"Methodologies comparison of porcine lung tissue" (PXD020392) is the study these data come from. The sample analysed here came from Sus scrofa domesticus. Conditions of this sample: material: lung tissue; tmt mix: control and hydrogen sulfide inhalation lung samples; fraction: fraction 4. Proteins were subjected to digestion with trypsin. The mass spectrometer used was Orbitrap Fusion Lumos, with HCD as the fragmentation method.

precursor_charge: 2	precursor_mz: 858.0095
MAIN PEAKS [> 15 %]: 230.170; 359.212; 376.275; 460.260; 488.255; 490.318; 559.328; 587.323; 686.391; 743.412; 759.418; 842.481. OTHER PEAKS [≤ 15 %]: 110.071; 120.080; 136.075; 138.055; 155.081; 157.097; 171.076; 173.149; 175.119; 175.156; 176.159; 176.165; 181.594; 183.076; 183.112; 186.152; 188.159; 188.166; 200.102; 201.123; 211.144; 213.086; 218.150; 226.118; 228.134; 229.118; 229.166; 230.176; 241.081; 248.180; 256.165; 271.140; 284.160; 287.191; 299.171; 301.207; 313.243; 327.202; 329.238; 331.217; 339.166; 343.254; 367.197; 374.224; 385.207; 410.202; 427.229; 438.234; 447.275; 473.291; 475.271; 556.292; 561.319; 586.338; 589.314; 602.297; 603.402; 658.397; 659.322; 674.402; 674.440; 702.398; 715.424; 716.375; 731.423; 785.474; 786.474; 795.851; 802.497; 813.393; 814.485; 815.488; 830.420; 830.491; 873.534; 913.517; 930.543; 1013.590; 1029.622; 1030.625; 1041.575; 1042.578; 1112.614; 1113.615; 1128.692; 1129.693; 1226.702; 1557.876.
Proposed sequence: [TMT6plex]-EEVVGVAQAINK[TMT6plex], probability 0.99
Error: +0.8 ppm
Matched intensity: 72%
Bond coverage: 11 of 11
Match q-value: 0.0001
Order not fixed by the main ion series: none
Assignments: whole tag at 230.17; b2 at 488.26; b3 at 587.32; b5 at 743.41; b1 at 359.21; a2 at 460.26; b4 at 686.39; y2 at 490.32; y1 at 376.28; a3 at 559.33; b6 at 842.48; a1 at 331.22; b7 at 913.52; y3 at 603.40; y4 at 674.44; internal AQ at 200.10; a6 iso1 at 815.49; a6 at 814.49; y6 at 873.53; internal AQA at 271.14; b8 at 1041.58; a4 at 658.40; y8 at 1029.62; y5 at 802.50; y2-17 at 473.29; internal IN at 228.13; b9 at 1112.61; internal QAIN at 427.23; internal VAQ at 299.17; internal EV-28 at 201.12; internal EVVG at 385.21; internal VVG at 256.17; y9 at 1128.69; y5-17 at 785.47; internal VGVA at 327.20; internal EV at 229.12; internal VG at 157.10